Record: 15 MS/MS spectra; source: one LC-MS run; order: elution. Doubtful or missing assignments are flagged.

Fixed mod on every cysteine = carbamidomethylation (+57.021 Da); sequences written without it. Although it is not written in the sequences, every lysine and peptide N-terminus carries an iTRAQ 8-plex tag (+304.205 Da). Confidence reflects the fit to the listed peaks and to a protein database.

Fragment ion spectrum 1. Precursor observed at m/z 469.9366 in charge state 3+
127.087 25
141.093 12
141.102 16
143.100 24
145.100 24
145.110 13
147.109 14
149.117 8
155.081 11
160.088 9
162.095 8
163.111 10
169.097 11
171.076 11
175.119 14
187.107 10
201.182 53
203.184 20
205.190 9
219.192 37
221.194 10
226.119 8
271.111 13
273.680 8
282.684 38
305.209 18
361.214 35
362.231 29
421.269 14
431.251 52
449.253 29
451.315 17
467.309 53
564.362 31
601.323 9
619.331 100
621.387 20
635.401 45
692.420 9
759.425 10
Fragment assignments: 451.315 [y1]; 564.362 [y2]; 282.684 [y2^2]; 621.387 [y3]; 692.420 [y4]; 362.231 [b1]; 619.331 [b4]; 431.251 [b2-H2O]; 601.323 [b4-H2O]; 421.269 [a2]; 226.119 [internal GPA]; 305.209 [whole tag]
Rank 1: GSP[+15.9949]GPAGP[+15.9949]K (confidence 75%)
Precursor neutral mass: 1406.788 Da

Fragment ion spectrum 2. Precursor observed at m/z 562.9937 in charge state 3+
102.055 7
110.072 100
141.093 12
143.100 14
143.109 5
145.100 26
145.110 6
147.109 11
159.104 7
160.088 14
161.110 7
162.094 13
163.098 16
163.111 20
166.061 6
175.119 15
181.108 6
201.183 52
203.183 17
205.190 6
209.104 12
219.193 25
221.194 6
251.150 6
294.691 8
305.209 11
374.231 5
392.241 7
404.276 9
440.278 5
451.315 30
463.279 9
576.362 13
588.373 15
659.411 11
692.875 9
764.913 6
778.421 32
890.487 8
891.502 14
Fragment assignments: 451.315 [y1]; 588.373 [y2]; 294.691 [y2^2]; 659.411 [y3]; 392.241 [b1]; 463.279 [b2]; 576.362 [b3]; 778.421 [b5]; 891.502 [b6]; 110.072 [immonium H]; 305.209 [whole tag]
Rank 1: SALSDLHAHK (confidence 99%)
Chemical formula: C60[13C]14H123N21[15N]2O21
Bond coverage: 8 of 9
Protein: Hemoglobin subunit alpha (HBA1, P69905)
Position in protein: 82-91
Precursor neutral mass: 1685.959 Da
Stretches of unproven order: S4-D5

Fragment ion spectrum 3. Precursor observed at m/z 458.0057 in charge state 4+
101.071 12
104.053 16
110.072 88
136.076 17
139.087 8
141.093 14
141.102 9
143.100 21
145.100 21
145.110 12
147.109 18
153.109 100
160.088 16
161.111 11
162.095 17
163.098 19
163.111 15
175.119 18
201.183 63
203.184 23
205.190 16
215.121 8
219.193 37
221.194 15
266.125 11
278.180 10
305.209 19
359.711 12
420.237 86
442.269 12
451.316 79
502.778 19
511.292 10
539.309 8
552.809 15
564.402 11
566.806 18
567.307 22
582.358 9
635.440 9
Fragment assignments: 451.316 [y1]; 564.402 [y2]; 635.440 [y3]; 420.237 [b1]; 567.307 [b2]; 442.269 [y5-NH3^2]; 539.309 [a2]; 101.071 [immonium Q]; 110.072 [immonium H]
Rank 1: DFTCVHQALK with an M+2 precursor (confidence 98%)
Chemical formula: C67[13C]14H131N21[15N]2O22S
Bond coverage: 5 of 9
Protein: Plasma protease C1 inhibitor (SERPING1, P05155)
Position in protein: 202-211
Precursor neutral mass: 1827.994 Da (M+2 peak)
Stretches of unproven order: T3-Q7

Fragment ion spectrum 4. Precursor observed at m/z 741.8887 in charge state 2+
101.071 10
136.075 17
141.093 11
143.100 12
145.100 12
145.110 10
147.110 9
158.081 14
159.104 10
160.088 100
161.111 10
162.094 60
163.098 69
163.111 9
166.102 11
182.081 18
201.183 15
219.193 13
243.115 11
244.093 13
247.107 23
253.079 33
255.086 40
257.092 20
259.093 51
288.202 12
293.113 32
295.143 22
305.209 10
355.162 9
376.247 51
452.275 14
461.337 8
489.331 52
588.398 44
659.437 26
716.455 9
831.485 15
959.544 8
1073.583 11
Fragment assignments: 182.081 [y1]; 376.247 [b1]; 489.331 [b2]; 588.398 [b3]; 659.437 [b4]; 716.455 [b5]; 831.485 [b6]; 959.544 [b7]; 1073.583 [b8]; 293.113 [y2-H2O]; 461.337 [a2]; 244.093 [internal AGD]; 101.071 [immonium Q]; 136.075 [immonium Y]; 305.209 [whole tag]
Rank 1: AIVAGDQNVEY (confidence 99%)
Chemical formula: C58[13C]7H103N16[15N]O22
Bond coverage: 9 of 10
Protein: Four and a half LIM domains protein 1 (FHL1, Q13642)
Position in protein: 107-117
Precursor neutral mass: 1481.763 Da
Stretches of unproven order: V9-E10

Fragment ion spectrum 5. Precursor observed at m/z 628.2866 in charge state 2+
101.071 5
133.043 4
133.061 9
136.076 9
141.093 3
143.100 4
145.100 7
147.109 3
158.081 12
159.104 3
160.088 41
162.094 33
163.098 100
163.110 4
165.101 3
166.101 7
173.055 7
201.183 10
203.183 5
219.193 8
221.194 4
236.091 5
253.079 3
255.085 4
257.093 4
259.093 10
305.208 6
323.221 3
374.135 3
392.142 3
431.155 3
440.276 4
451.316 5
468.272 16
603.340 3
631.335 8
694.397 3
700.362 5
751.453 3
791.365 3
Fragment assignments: none made
Rank 1: unassigned
Precursor neutral mass: 1254.559 Da

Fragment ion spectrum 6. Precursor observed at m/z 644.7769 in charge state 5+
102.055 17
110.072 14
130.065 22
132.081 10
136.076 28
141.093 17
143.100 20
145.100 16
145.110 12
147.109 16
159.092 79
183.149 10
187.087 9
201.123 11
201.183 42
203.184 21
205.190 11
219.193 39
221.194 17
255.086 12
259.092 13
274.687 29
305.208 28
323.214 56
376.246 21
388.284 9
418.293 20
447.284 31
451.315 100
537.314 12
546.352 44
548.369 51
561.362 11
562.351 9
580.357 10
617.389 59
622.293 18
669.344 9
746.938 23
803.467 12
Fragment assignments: 451.315 [y1]; 548.369 [y2]; 274.687 [y2^2]; 323.214 [y3^2]; 376.246 [b1]; 447.284 [b2]; 546.352 [b3]; 617.389 [b4]; 803.467 [b5]; 746.938 [b9^2]; 201.123 [internal LS]; 259.092 [internal EE]; 561.362 [internal AGK]; 669.344 [internal PLSIEE]; 102.055 [immonium E]; 159.092 [immonium W]; 305.208 [whole tag]
Rank 1: AAVAWEAGKPLSIEEIEVAPPK with an M+2 precursor (confidence 90%)
Chemical formula: C127[13C]21H241N34[15N]3O41
Bond coverage: 9 of 21
Protein: Alcohol dehydrogenase class-3 (ADH5, P11766)
Position in protein: 10-31
Precursor neutral mass: 3218.848 Da (M+2 peak)
Stretches of unproven order: E6-K9, P10-A19

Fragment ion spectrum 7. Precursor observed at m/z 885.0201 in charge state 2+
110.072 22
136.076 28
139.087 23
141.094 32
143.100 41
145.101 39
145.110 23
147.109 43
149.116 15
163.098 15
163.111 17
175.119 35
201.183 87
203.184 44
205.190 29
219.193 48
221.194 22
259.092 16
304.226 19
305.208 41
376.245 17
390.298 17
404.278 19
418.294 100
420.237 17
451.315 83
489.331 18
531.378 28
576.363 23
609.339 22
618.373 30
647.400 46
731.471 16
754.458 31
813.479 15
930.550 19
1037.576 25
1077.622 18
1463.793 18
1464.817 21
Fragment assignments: 175.119 [y1]; 754.458 [y7]; 1037.576 [y10]; 418.294 [b1]; 489.331 [b2]; 618.373 [b3]; 731.471 [b4]; 390.298 [a1]
Rank 1: LAELPADALGPLQR with an M+1 precursor (confidence 70%)
Precursor neutral mass: 1768.026 Da (M+1 peak)

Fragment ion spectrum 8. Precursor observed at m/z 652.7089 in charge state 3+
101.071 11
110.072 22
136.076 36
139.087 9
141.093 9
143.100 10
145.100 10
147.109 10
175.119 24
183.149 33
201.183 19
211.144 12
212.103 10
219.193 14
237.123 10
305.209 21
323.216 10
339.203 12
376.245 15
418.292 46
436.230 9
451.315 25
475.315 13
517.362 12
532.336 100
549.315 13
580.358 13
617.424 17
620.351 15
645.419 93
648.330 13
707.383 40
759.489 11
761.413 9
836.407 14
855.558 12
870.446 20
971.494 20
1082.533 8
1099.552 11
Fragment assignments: 175.119 [y1]; 436.230 [y3]; 549.315 [y4]; 620.351 [y5]; 707.383 [y6]; 870.446 [y7]; 971.494 [y8]; 1099.552 [y9]; 418.292 [b1]; 532.336 [b2]; 645.419 [b3]; 855.558 [b5]; 1082.533 [y9-NH3]; 617.424 [a3]; 183.149 [internal LP-CO]; 211.144 [internal LP]; 339.203 [internal PIQ]; 101.071 [immonium Q]; 136.076 [immonium Y]
Rank 1: INLPIQTYSALNFR with an M+2 precursor (confidence 99%)
Chemical formula: C83[13C]7H144N23[15N]O24
Bond coverage: 11 of 13
Protein: Desmin (DES, P17661)
Position in protein: 416-429
Precursor neutral mass: 1955.105 Da (M+2 peak)
Stretches of unproven order: P4-I5, N12-F13

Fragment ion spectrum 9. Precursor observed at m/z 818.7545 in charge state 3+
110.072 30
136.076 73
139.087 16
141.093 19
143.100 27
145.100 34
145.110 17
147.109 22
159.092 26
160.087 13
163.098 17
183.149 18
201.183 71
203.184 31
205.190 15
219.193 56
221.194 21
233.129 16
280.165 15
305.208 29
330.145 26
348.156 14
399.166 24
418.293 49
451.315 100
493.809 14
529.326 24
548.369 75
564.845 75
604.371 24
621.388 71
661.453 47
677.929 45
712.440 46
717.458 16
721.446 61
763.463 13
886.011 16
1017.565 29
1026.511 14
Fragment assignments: 451.315 [y1]; 661.453 [y3]; 418.293 [b1]; 604.371 [b2]; 717.458 [b3]; 1017.565 [b6]; 399.166 [internal PWD]; 159.092 [immonium W]
Rank 1: LWLEGNPWDCGCPLK with an M+1 precursor (confidence 70%)
Precursor neutral mass: 2453.242 Da (M+1 peak)

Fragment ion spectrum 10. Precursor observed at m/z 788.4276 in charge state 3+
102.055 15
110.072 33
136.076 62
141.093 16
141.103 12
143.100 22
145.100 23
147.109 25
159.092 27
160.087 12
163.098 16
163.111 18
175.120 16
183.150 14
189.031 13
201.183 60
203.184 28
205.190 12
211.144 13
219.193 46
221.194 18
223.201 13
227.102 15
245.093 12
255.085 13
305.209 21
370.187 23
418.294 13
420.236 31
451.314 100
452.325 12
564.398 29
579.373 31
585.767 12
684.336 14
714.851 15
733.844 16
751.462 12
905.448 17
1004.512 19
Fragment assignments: 451.314 [y1]; 579.373 [y3]; 751.462 [y5]; 420.236 [b1]; 905.448 [b5]; 1004.512 [b6]; 102.055 [immonium E]; 136.076 [immonium Y]; 305.209 [whole tag]
Rank 1: DIN[+0.9840]QEVYNFLATAGAK (confidence 40%); alternatively DINQ[+0.9840]EVYNFLATAGAK (confidence 30%)
The doubt is over which residue is modified.
Precursor neutral mass: 2362.261 Da

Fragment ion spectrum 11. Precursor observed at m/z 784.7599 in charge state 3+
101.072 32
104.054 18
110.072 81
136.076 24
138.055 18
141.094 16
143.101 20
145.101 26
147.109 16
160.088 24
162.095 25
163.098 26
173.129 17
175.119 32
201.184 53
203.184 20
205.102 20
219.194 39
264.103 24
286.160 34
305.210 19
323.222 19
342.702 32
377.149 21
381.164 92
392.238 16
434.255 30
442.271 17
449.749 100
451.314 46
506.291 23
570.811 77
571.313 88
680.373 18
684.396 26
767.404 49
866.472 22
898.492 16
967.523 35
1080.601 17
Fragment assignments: 175.119 [y1]; 680.373 [y6]; 767.404 [y7]; 866.472 [y8]; 967.523 [y9]; 1080.601 [y10]; 434.255 [b1]; 571.313 [b2]; 286.160 [b2^2]; 684.396 [b3]; 342.702 [b3^2]; 392.238 [b4^2]; 898.492 [b5]; 449.749 [b5^2]; 506.291 [b6^2]; 570.811 [b7^2]; 104.054 [immonium M]; 110.072 [immonium H]; 305.210 [whole tag]
Rank 1: EHIVDLEMLTVSSIGTFR with an M+1 precursor (confidence 99%)
Chemical formula: C97[13C]7H171N26[15N]O32S
Bond coverage: 13 of 17
Protein: EGF-containing fibulin-like extracellular matrix protein 1 (EFEMP1, Q12805)
Position in protein: 460-477
Precursor neutral mass: 2351.258 Da (M+1 peak)
Stretches of unproven order: S13-F17

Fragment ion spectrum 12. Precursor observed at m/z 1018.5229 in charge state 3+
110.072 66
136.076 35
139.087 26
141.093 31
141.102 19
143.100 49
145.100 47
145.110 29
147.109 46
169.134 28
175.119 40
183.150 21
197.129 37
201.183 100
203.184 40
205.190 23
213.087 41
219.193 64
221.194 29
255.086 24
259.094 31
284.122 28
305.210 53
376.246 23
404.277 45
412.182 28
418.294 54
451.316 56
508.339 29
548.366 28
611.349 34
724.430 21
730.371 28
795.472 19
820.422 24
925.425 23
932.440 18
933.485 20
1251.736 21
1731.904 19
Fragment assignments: 451.316 [y1]; 611.349 [y2]; 724.430 [y3]; 795.472 [y4]; 1251.736 [y8]; 730.371 [b3]; 932.440 [b5]; 136.076 [immonium Y]; 305.210 [whole tag]
Rank 1: FYDMAAEASPDAQ[+0.9840]VPVFLALCK with an M+1 precursor (confidence 45%); alternatively FYDMAAEASPDAQVPVFLALCK with an M+2 precursor (confidence 40%)
A deamidated peptide is hard to tell from a heavier isotope of the unmodified one.
Protein: Protein sel-1 homolog 1 (SEL1L, Q9UBV2)
Position in protein: 690-711
Precursor neutral mass: 3052.547 Da (M+1 peak)

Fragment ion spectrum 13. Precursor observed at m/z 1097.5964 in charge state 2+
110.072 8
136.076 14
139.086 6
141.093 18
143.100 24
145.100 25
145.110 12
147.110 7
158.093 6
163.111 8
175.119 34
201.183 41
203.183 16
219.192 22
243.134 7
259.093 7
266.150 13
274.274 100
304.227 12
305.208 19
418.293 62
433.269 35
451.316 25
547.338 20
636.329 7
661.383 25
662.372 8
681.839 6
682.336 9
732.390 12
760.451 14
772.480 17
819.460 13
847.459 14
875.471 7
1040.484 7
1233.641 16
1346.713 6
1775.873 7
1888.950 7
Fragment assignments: 175.119 [y1]; 732.390 [y6]; 1233.641 [y11]; 1346.713 [y12]; 1775.873 [y15]; 418.293 [b1]; 547.338 [b2]; 661.383 [b3]; 847.459 [b4]; 158.093 [y1-NH3]; 819.460 [a4]
Rank 1: LENWITSLAESQLQTR with an M+1 precursor (confidence 90%)
Chemical formula: C89[13C]7H157N26[15N]O31
Bond coverage: 7 of 15
Protein: Signal transducer and activator of transcription 3 (STAT3, P40763)
Position in protein: 263-278
Precursor neutral mass: 2193.178 Da (M+1 peak)
Stretches of unproven order: T6-E10, S11-T15

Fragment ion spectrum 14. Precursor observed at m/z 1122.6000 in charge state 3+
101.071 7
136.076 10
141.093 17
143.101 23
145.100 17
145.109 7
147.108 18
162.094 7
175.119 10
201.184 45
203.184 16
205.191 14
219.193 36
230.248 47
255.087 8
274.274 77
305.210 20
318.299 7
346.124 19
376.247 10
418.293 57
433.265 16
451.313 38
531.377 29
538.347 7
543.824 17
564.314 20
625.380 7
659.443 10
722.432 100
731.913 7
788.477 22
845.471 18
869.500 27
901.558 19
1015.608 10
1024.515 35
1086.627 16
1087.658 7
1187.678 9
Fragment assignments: 451.313 [y1]; 538.347 [y2]; 625.380 [y3]; 722.432 [y4]; 869.500 [y5]; 1024.515 [y15^2]; 418.293 [b1]; 531.377 [b2]; 659.443 [b3]; 788.477 [b4]; 901.558 [b5]; 1015.608 [b6]; 1086.627 [b7]; 1187.678 [b8]; 346.124 [internal TDE]; 101.071 [immonium Q]; 305.210 [whole tag]
Rank 1: LLQELNATQFNITDEIMSQFPSSK with an M+3 precursor (confidence 98%)
Chemical formula: C135[13C]14H240N36[15N]2O47S
Bond coverage: 14 of 23
Protein: Transforming growth factor beta-1-induced transcript 1 protein (TGFB1I1, O43294)
Position in protein: 96-119
Precursor neutral mass: 3364.778 Da (M+3 peak)
Stretches of unproven order: F10-Q19

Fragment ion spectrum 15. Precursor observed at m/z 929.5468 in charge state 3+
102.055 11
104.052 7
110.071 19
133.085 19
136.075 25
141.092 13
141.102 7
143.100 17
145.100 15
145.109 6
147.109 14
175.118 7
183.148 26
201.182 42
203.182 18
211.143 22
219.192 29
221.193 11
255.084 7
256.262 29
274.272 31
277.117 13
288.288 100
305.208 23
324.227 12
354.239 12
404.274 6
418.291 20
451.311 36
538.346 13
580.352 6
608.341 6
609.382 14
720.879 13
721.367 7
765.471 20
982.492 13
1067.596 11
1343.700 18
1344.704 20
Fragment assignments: 451.311 [y1]; 538.346 [y2]; 609.382 [y3]; 765.471 [y5]; 404.274 [b1]; 1067.596 [b7]; 1343.700 [b9]; 102.055 [immonium E]; 136.075 [immonium Y]; 305.208 [whole tag]; 1344.704 [b9 13C]
Rank 1: VTQLASYFEPLILAAVGVASK with an M+1 precursor (confidence 90%)
Chemical formula: C116[13C]14H213N29[15N]2O35
Bond coverage: 7 of 20
Protein: Talin-2 (TLN2, Q9Y4G6)
Position in protein: 1733-1753
Precursor neutral mass: 2785.619 Da (M+1 peak)
Stretches of unproven order: T2-Y7, F8-E9, P10-V16, G17-V18

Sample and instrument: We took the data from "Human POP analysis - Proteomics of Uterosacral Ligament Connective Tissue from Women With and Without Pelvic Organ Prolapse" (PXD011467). The origin of the sample is Homo sapiens. Recorded for this sample: material: uterosacral ligament connective tissue. Cleaved with trypsin. Acquisition instrument: Q Exactive.